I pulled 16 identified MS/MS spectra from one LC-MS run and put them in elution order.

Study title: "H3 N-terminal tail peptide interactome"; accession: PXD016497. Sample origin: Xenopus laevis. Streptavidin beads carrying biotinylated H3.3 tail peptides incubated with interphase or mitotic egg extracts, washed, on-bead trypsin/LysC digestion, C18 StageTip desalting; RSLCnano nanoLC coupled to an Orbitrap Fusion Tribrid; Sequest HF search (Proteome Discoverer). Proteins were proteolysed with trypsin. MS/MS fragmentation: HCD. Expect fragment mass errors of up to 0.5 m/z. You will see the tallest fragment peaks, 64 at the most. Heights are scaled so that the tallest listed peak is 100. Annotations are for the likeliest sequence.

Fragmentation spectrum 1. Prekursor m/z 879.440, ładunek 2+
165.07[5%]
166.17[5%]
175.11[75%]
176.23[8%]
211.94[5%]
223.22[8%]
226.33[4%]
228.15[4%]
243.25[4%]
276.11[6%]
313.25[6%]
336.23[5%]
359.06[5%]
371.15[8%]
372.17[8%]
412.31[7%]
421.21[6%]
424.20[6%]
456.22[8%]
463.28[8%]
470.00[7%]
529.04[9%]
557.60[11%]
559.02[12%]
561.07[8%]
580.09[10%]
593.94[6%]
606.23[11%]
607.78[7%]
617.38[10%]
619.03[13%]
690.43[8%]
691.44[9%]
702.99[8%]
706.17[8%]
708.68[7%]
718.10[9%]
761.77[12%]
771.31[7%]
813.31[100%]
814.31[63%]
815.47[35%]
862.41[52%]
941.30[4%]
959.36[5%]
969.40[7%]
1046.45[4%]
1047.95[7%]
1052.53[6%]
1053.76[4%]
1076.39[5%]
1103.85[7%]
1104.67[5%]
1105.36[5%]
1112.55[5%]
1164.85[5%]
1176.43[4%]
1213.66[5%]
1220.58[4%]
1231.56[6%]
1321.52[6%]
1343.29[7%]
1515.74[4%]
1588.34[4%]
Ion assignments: 175.11 y1 | 619.03 y5 | 606.23 y10++ | 706.17 y6 | 1052.53 b9 | 1515.74 y13 | 243.25 b2
Sequences that fit:
#1 EISFAYEVLSNSDKR (90%)
Formula: C77H120N20O27
Precursor neutral mass: 1756.865 Da
Order not shown by the fragments: E1-I2, S3-A5, Y6-L9, N11-K14

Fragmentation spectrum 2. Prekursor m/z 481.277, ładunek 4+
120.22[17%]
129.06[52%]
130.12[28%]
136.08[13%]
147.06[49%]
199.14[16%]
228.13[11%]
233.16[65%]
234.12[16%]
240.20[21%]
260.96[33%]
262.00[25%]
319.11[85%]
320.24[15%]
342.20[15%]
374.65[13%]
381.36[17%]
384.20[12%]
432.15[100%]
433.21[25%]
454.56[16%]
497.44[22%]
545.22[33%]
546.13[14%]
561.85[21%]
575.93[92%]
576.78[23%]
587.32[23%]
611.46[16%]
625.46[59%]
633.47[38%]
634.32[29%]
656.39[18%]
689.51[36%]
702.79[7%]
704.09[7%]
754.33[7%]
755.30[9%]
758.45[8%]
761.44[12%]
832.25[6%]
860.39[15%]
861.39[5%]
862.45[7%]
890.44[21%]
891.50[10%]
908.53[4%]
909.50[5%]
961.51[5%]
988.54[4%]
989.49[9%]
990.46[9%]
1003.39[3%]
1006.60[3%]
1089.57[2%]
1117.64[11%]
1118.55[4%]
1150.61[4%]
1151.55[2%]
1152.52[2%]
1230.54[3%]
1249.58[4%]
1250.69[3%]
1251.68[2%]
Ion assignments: 432.15 y4 | 575.93 b9++ | 319.11 y3 | 233.16 a2 | 625.46 b10++ | 129.06 y1-H2O | 147.06 y1 | 689.51 b11++ | 260.96 b2 | 545.22 y5 | 433.21 y4 isotope | 890.44 b7-H2O | 546.13 y5 isotope | 891.50 b7-H2O isotope | 755.30 y7-NH3 | 702.79 y12++ | 908.53 b7 | 1150.61 b9 | 1249.58 b10 | 1250.69 b10 isotope
Sequences that fit:
#1 FIEKPRHIEVQILGDK (99%)
Formula: C88H144N24O24
Precursor neutral mass: 1921.079 Da
Order not shown by the fragments: F1-I2, E3-K4, P5-H7, I8-E9, G14-D15

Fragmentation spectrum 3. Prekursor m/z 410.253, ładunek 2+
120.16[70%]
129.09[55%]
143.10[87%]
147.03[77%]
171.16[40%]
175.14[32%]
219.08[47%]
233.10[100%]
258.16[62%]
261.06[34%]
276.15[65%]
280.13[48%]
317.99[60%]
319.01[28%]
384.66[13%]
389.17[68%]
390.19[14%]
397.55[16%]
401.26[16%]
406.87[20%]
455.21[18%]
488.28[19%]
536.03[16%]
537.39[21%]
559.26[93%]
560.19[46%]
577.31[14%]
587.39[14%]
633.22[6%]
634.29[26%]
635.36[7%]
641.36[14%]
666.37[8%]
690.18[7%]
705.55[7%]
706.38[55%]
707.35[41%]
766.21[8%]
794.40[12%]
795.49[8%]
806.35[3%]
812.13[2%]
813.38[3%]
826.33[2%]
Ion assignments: 233.10 a2 | 559.26 y5 | 147.03 y1 | 120.16 imm F | 389.17 y3 | 276.15 y2 | 129.09 y1-H2O | 706.38 y6 | 280.13 y5++ | 560.19 y5 isotope | 261.06 b2 | 488.28 y4 | 401.26 precursor-H2O++ | 390.19 y3 isotope
Sequences that fit:
#1 IFAVIEK (99%)
Formula: C40H66N8O10
Precursor neutral mass: 818.491 Da
Order not shown by the fragments: none

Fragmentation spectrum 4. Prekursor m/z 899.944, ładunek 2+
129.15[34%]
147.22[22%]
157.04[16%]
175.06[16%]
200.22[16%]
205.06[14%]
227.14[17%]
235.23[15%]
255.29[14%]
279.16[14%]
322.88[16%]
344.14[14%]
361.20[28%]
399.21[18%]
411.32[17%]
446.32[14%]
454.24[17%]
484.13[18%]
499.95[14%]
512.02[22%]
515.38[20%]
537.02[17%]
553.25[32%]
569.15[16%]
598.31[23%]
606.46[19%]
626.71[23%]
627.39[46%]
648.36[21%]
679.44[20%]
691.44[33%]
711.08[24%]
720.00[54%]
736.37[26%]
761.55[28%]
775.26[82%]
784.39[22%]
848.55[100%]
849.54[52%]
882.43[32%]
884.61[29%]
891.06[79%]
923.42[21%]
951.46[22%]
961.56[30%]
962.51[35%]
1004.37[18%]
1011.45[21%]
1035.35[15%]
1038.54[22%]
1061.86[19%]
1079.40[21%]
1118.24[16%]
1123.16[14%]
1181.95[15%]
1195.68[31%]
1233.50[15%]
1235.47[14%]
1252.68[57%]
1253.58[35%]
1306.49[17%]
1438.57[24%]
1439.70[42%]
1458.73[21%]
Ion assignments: 848.55 y8 | 891.06 precursor-H2O++ | 1252.68 y12 | 720.00 y14++ or b14++ | 849.54 y8 isotope | 1253.58 y12 isotope | 691.44 y13++ | 1195.68 y11 | 961.56 y9 | 361.20 b3 or y3 | 761.55 y7 | 1438.57 b14 or y14 | 598.31 y11++ | 784.39 y15++ | 951.46 b9 | 1038.54 b10 | 648.36 y6 | 923.42 a9 | 157.04 y1-H2O | 175.06 y1 | 344.14 b3-NH3 | 205.06 a2
Sequences that fit:
#1 TMQGEGPHLSLSEAVSR (99%)
Formula: C74H123N23O27S
Precursor neutral mass: 1797.873 Da
Order not shown by the fragments: T1-M2, Q3-G4, P7-H8, S12-S16

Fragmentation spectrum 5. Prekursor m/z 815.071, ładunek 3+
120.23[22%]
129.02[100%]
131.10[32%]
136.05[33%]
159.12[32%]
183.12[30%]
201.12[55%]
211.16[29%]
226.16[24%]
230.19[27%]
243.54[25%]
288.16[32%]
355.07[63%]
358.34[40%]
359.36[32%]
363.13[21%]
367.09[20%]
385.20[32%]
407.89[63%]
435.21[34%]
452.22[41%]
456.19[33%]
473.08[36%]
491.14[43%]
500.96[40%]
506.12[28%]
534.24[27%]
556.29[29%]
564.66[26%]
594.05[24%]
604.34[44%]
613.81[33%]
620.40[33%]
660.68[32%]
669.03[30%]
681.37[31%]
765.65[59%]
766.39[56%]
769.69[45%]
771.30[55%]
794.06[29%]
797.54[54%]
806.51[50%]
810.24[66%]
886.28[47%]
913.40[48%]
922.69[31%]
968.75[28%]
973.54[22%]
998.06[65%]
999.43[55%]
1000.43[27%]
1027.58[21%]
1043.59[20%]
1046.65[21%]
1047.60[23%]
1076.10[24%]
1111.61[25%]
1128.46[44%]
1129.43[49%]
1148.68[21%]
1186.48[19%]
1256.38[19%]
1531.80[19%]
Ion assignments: 407.89 y7++ | 765.65 b14++ | 999.43 b9 | 771.30 b7 | 913.40 y8 | 886.28 b8 | 604.34 y5 | 1128.46 b10 | 491.14 y4 | 131.10 a2 | 159.12 b2 | 1000.43 b9 isotope | 564.66 b10++ | 363.13 y3
Sequences that fit:
#1 TGQRAQEDLEGSEEVPLIQTKD (99%)
Formula: C101H167N29O41
Precursor neutral mass: 2442.191 Da
Order not shown by the fragments: T1-G2, Q3-E7, G11-E14, P16-L17, T20-D22

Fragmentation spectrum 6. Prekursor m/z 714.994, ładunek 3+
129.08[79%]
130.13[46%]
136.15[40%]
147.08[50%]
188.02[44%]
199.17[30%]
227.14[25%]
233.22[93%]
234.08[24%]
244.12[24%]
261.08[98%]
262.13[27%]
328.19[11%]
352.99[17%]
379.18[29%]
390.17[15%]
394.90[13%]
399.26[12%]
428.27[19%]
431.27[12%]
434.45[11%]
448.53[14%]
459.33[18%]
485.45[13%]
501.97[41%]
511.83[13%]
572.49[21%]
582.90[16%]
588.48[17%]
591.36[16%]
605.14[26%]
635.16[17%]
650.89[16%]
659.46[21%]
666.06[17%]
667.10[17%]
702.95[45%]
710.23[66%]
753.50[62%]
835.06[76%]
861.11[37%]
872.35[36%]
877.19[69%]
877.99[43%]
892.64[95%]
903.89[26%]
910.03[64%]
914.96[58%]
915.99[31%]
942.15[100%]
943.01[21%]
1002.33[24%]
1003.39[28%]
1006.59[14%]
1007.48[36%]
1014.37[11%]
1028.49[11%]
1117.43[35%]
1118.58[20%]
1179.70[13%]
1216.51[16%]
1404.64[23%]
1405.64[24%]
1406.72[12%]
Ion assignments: 942.15 y16++ | 261.08 b2 | 892.64 y15++ | 233.22 a2 | 129.08 y1-H2O | 835.06 y14++ | 753.50 y13++ | 147.08 y1 | 702.95 y12++ | 501.97 y8++ | 136.15 imm Y | 1117.43 y9 | 379.18 y3 | 605.14 y5 | 1002.33 y8 | 1405.64 y12 isotope | 1404.64 y12 | 659.46 y11++ | 1118.58 y9 isotope | 635.16 b11++ | 1216.51 y10 | 1006.59 y17++
Sequences that fit:
#1 MEVDYTSTVDQRLPECEK (99%)
Formula: C89H143N23O34S2
Precursor neutral mass: 2141.960 Da
Order not shown by the fragments: R12-L13, P14-E15, C16-E17

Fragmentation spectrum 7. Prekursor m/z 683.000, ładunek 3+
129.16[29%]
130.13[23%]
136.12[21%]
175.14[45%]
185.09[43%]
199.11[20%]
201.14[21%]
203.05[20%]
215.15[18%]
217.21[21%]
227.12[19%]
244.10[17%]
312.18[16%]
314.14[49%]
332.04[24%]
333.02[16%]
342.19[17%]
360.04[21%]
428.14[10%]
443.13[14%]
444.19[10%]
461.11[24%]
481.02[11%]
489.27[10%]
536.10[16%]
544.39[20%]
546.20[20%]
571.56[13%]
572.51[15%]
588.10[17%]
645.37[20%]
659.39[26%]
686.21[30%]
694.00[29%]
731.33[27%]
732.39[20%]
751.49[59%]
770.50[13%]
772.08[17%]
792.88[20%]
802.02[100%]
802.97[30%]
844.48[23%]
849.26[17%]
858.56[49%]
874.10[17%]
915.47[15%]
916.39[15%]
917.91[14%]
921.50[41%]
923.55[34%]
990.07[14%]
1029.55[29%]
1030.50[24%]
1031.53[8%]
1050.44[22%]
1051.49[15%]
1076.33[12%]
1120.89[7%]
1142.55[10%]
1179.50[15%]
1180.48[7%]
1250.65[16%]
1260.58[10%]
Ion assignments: 802.02 y14++ | 751.49 y13++ | 314.14 b3-H2O | 858.56 y15++ | 175.14 a2 | 185.09 b2-H2O | 129.16 y1-H2O | 694.00 y12++ | 1029.55 y9 | 731.33 y6 | 332.04 b3 | 1030.50 y9 isotope | 844.48 y7 | 546.20 b5 | 203.05 b2 | 915.47 y8 | 489.27 y4 | 1142.55 y10
Sequences that fit:
#1 DSEITDEDINAILERGEK (99%)
Formula: C84H139N23O36
Precursor neutral mass: 2045.978 Da
Order not shown by the fragments: D1-S2, E7-D8, L13-E14, R15-K18

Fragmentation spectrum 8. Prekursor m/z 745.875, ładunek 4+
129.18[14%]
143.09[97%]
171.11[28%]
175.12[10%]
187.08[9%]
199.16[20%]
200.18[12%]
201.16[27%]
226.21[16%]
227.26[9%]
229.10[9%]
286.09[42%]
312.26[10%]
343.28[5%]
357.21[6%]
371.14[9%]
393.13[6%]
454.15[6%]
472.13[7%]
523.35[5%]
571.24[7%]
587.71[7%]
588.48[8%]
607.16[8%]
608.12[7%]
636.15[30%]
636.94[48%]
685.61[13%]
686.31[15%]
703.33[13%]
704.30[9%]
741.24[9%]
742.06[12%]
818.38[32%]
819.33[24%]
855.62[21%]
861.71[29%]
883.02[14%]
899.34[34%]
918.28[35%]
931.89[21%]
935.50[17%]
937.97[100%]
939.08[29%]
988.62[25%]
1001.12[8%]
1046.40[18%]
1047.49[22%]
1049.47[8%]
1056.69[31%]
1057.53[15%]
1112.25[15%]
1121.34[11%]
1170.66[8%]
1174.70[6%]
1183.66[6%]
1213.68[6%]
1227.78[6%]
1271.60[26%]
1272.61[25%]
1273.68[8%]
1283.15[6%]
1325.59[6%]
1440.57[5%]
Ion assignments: 143.09 a2 | 286.09 b3 | 899.34 y22+++ | 818.38 y6 | 1056.69 y17++ | 861.71 y21+++ | 171.11 b2 | 1271.60 y10 | 1272.61 y10 isotope | 1047.49 y17-H2O++ | 855.62 b15++ | 1046.40 y8 | 686.31 y5-NH3 or y11++ | 703.33 y5 | 312.26 y2 | 175.12 y1 | 371.14 b7++ or a4 | 588.48 y14+++ | 587.71 y9++ | 1174.70 y9 | 393.13 y3-H2O
Sequences that fit:
#1 GLDIENVQHVINYDVPKEVDEYVHR (99%)
Formula: C132H202N36O43
Precursor neutral mass: 2979.471 Da
Order not shown by the fragments: G1-L2, E5-Q8, H9-I11, N12-V15, E18-V19, E21-V23

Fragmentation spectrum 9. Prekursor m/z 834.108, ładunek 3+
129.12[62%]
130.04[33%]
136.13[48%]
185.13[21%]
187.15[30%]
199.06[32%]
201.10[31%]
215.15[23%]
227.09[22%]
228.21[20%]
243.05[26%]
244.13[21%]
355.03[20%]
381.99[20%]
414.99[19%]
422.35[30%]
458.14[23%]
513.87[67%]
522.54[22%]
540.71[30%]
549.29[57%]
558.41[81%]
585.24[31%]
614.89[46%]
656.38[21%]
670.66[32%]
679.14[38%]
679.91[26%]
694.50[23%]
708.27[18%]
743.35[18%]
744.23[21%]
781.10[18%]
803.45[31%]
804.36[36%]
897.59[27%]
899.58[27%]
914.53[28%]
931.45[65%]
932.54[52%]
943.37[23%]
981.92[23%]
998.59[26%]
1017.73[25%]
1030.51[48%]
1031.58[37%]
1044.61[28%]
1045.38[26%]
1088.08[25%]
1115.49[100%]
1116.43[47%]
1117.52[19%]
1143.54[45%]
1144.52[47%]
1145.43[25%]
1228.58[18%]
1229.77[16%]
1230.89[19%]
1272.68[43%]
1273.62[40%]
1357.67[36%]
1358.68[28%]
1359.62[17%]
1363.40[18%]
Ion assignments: 1115.49 b10 | 558.41 b10++ | 931.45 y7 | 129.12 y1-H2O | 549.29 b10-H2O++ | 1030.51 y8 | 136.13 imm Y | 1116.43 b10 isotope | 614.89 b11++ | 1143.54 y9 or y19++ | 1272.68 y10 | 1273.62 y10 isotope | 679.14 b12++ | 1031.58 y8 isotope | 1357.67 b12 | 803.45 y6 | 585.24 y4 | 422.35 y3 | 187.15 a2 | 1358.68 b12 isotope | 943.37 b8 | 215.15 b2 | 656.38 y5 | 743.35 b6 | 1228.58 b11 | 1229.77 b11 isotope
Sequences that fit:
#1 TIERQDAETALELVQFAYFKK (99%)
Formula: C114H178N28O35
Protein match: Maternal DNA replication licensing factor mcm3 (mmcm3, P49739)
Precursor neutral mass: 2499.302 Da
Order not shown by the fragments: T1-I2, E3-D6, A7-E8, T9-A10, F19-K21

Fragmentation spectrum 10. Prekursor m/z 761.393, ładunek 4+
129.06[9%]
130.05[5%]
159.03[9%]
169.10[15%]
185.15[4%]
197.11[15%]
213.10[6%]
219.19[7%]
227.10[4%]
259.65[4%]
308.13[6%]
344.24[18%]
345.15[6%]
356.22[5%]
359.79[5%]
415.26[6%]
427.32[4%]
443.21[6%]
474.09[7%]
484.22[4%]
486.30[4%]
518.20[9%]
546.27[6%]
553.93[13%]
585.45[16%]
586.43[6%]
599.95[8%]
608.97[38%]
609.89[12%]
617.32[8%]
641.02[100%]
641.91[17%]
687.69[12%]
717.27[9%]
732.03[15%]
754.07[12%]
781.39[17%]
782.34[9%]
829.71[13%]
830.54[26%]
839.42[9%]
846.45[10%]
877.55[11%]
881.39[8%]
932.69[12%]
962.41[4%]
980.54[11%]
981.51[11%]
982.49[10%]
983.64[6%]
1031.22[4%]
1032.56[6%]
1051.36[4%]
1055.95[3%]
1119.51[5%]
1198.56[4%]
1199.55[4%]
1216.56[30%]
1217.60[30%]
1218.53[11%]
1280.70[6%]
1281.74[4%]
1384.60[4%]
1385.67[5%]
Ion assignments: 608.97 y12++ | 1216.56 y12 | 781.39 y15++ | 732.03 y14++ | 829.71 y16++ | 553.93 y16+++ | 846.45 y9 | 518.20 y5 | 129.06 y1-H2O | 839.42 b7 | 159.03 imm W | 617.32 y6 | 1032.56 y10 | 359.79 y7++ | 1119.51 y11 | 1385.67 b12 isotope | 1384.60 b12 | 259.65 y5++ | 962.41 b17++ | 1051.36 b9 | 227.10 b4++
Sequences that fit:
#1 LKNPEWAPDFGEPVFVPSWGATVSGARK (99%)
Formula: C142H208N36O39
Precursor neutral mass: 3041.543 Da
Order not shown by the fragments: L1-P4, E5-A7, P8-D9, F10-E12, F15-V16, G20-A21, S24-K28

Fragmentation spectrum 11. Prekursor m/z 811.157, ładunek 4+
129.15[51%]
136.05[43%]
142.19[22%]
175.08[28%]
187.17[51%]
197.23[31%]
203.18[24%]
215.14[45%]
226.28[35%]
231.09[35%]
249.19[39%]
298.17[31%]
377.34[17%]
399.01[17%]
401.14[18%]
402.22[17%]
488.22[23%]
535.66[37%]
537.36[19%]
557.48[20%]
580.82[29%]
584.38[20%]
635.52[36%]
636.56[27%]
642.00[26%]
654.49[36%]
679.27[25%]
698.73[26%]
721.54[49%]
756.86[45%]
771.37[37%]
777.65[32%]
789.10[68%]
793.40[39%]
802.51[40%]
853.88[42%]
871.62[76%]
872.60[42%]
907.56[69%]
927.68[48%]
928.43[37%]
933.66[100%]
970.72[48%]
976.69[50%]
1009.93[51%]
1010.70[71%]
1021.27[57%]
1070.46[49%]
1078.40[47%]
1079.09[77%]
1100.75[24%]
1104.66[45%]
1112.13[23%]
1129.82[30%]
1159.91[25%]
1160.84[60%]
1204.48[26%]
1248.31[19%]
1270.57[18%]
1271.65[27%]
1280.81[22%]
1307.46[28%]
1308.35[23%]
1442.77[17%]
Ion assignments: 871.62 y24+++ | 1021.27 y19++ or b19-H2O++ | 187.17 a2 | 1009.93 y28+++ | 1070.46 y10 | 215.14 b2 | 802.51 b8 | 771.37 y7 | 777.65 y15++ | 298.17 b3-H2O | 175.08 y1 | 1270.57 y12 | 1442.77 b13
Sequences that fit:
#1 LTTEGQATLERLENMLGNSIGNQHTMAGVR (90%)
Formula: C133H225N43O47S2
Precursor neutral mass: 3240.599 Da
Order not shown by the fragments: L1-T2, T3-Q6, A7-T8, L9-E13, N14-M15, L16-N18, S19-I20, G21-Q23, H24-V29

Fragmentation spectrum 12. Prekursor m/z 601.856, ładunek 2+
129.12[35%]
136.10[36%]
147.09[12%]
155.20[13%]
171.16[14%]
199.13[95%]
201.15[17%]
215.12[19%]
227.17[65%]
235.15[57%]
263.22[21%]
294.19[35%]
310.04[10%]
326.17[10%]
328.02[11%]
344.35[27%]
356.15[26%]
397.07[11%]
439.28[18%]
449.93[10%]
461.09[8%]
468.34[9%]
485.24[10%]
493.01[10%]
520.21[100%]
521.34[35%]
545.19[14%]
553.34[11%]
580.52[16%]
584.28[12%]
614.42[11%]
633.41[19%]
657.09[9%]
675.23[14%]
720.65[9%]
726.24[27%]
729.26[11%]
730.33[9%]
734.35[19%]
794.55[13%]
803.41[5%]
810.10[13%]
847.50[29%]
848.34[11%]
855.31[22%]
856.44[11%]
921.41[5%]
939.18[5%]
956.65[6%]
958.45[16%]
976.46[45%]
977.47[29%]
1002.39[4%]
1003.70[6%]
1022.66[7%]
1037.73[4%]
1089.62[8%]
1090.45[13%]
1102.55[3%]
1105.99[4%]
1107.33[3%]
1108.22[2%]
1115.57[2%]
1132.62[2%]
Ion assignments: 520.21 y4 | 199.13 a2 | 227.17 b2 | 976.46 y8 | 521.34 y4 isotope | 294.19 y2 | 129.12 y1-H2O | 847.50 y7 | 977.47 y8 isotope | 356.15 b3 | 633.41 y5 | 734.35 y6 | 958.45 y8-H2O | 545.19 y9++ | 147.09 y1 | 848.34 y7 isotope | 1089.62 y9
Sequences that fit:
#1 ILELTIPEFK (99%)
Formula: C58H95N11O16
Precursor neutral mass: 1201.697 Da
Order not shown by the fragments: P7-E8

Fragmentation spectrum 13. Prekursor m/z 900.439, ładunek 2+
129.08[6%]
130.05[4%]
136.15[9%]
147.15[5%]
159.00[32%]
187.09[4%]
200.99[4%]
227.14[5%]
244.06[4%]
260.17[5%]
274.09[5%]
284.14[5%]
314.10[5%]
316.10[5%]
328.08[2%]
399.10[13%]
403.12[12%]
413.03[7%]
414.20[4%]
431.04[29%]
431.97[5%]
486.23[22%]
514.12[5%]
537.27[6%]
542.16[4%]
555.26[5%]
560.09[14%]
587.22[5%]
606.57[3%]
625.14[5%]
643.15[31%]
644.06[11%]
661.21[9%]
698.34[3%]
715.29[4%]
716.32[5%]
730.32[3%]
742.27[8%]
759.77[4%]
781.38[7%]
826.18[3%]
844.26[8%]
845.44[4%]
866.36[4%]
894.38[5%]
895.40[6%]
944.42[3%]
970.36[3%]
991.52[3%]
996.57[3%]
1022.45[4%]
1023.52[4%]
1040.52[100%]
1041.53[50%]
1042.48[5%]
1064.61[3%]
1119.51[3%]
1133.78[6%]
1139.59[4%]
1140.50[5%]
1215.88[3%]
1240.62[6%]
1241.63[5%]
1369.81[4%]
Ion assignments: 1040.52 y10 | 1041.53 y10 isotope | 159.00 imm W | 643.15 b5-H2O | 431.04 b3 | 486.23 y4 | 560.09 b4 | 403.12 a3 | 644.06 b5-H2O isotope | 661.21 b5 | 844.26 y8 | 742.27 b6-H2O | 413.03 b3-H2O | 1240.62 y12 | 129.08 y1-H2O | 431.97 b3 isotope | 147.15 y1 | 1241.63 y12 isotope | 587.22 y5 | 227.14 b2-H2O | 716.32 y6 | 260.17 y2 | 542.16 b4-H2O | 845.44 y8 isotope | 1139.59 y11 | 1022.45 y10-H2O | 1369.81 y13 | 698.34 y6-H2O
Sequences that fit:
#1 [Acetyl]-SDWETVPVGAETPEIK (99%)
Formula: C80H122N18O29
Protein match: Small ribosomal subunit protein uS7 (rps5.L, A0A974C764)
Precursor neutral mass: 1798.863 Da
Order not shown by the fragments: S1-W3, P7-V8, G9-A10, P13-E14

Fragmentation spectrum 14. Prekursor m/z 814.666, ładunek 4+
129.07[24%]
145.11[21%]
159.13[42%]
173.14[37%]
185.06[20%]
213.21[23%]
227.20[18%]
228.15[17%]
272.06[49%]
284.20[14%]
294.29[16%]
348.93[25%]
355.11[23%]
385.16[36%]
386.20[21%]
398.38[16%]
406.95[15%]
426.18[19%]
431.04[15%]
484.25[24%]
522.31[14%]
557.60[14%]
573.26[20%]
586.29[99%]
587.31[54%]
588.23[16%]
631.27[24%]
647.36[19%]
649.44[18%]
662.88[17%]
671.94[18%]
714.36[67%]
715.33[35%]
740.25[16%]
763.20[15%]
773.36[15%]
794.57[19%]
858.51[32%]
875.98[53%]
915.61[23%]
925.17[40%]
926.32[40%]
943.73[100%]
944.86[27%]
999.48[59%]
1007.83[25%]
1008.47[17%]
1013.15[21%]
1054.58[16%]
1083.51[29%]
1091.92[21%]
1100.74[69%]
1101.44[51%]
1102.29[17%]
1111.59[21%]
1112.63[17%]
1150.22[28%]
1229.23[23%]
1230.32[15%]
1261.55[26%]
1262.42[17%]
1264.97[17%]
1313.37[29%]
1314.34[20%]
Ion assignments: 943.73 y18++ | 1100.74 y20++ | 714.36 b14++ | 875.98 y25+++ or b17-H2O++ | 1101.44 y10 | 272.06 b3 | 159.13 imm W | 925.17 y26+++ | 173.14 b2 | 385.16 b4 | 858.51 y16++ | 1083.51 y10-H2O | 1313.37 y25++ | 1150.22 y21++ | 1261.55 y12 | 1007.83 y19++ | 129.07 y1-H2O | 631.27 b6 | 484.25 b5 | 1229.23 y23++ | 145.11 a2 | 794.57 y15++ | 647.36 y6 | 671.94 y19+++ or y13-H2O++ | 1262.42 y12 isotope | 1102.29 y10 isotope | 1264.97 y24++
Sequences that fit:
#1 TAVLVFPASAVWQGLQVQVGCHSDDLGSKDK (99%)
Formula: C144H227N39O45S
Protein match: TRPM8 channel-associated factor homolog (LOC108711268, A0A1L8GZZ1)
Precursor neutral mass: 3254.635 Da
Order not shown by the fragments: T1-A2, S9-A10, V17-V19, G20-C21, H22-D25, L26-K31

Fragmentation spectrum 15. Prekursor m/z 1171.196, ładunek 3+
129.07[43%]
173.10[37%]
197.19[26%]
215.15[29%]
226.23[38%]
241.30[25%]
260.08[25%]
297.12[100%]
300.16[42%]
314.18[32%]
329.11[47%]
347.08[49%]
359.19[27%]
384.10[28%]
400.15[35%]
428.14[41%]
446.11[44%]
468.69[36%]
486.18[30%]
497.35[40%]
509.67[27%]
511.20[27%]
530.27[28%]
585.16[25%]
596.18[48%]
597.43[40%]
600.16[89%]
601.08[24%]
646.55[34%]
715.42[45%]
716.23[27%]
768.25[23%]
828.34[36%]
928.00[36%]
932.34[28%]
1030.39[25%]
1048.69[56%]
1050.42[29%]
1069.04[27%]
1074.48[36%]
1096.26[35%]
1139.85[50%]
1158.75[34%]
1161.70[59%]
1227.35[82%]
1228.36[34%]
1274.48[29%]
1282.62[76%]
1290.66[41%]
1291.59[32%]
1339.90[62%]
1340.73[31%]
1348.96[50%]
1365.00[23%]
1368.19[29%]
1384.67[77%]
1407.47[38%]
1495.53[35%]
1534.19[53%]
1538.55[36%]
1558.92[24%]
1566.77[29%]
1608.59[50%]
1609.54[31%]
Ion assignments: 600.16 y6 | 1227.35 y23++ | 1534.19 y29++ | 1348.96 y25++ | 1608.59 y15 | 347.08 b4 | 329.11 b4-H2O | 715.42 y7 | 446.11 b5 | 129.07 b2 or y1-H2O | 428.14 b5-H2O | 1407.47 y13 | 828.34 y8 | 1074.48 y10 | 1609.54 y15 isotope | 1274.48 y12-H2O | 530.27 b11++ | 716.23 y7 isotope | 260.08 b3 | 601.08 y6 isotope
Sequences that fit:
#1 GAMSVSLVADQNPFSQSALNSDDCFVLDHGSDGK (90%)
Formula: C147H227N41O55S2
Protein match: Gelsolin (gsn.S, A0A8J0TN99)
Precursor neutral mass: 3510.566 Da
Order not shown by the fragments: G1-M3, S6-A9, D10-Q11, N12-L19, N20-S21, D22-C24, F25-V26, H29-K34

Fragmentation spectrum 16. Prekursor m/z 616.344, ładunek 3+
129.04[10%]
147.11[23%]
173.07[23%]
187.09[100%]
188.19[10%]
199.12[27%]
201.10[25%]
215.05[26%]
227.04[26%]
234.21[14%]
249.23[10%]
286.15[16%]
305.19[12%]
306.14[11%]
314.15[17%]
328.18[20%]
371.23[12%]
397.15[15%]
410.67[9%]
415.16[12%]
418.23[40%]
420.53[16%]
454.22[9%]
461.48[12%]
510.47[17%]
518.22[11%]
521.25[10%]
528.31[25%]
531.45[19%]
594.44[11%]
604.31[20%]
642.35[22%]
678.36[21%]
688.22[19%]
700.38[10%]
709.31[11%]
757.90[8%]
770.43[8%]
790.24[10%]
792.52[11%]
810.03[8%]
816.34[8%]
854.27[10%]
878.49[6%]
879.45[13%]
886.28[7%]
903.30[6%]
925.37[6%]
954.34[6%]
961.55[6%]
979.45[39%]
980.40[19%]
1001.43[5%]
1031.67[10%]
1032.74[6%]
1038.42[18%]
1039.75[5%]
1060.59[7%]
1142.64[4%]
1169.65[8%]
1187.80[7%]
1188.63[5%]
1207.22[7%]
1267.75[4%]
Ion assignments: 187.09 a2 | 418.23 y4 | 979.45 y9 | 215.05 b2 | 528.31 b5 | 147.11 y1 | 642.35 b6 | 678.36 y6 | 980.40 y9 isotope | 531.45 y5 | 286.15 b3 | 397.15 b4-H2O | 234.21 y2 | 305.19 y3 | 415.16 b4 | 594.44 y11-H2O++ | 129.04 y1-H2O | 1169.65 b11 | 961.55 y9-H2O | 878.49 y8
Sequences that fit:
#1 TLAELNPETSLFIIASK (99%)
Formula: C84H139N19O27
Protein match: Glucose-6-phosphate isomerase (gpi.L, A0A1L8GL32)
Precursor neutral mass: 1846.010 Da
Order not shown by the fragments: T1-L2, P7-E8, S10-L11